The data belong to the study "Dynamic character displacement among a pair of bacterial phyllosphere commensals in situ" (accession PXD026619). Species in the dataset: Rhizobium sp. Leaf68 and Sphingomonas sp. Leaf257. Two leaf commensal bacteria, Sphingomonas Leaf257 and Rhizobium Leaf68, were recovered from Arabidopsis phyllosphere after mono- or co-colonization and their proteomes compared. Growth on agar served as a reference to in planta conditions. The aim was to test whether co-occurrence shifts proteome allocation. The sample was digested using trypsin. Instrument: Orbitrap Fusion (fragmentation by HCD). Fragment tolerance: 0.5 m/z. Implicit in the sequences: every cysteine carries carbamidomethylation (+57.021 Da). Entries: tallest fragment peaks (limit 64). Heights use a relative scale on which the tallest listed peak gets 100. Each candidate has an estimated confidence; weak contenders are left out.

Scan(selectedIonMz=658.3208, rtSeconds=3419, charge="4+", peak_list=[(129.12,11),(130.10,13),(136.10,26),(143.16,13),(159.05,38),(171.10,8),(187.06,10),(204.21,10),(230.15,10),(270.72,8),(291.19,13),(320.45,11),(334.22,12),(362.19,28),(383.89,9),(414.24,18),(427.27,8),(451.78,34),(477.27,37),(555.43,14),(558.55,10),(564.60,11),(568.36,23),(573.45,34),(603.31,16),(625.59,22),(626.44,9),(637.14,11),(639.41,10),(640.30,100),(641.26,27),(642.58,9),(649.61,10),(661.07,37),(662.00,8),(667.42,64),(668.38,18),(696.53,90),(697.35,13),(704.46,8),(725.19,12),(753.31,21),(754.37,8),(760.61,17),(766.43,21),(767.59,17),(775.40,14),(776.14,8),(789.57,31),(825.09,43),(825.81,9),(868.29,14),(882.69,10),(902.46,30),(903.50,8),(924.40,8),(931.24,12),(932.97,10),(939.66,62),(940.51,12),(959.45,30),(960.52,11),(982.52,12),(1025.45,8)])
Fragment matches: none
Candidates: no peptide assigned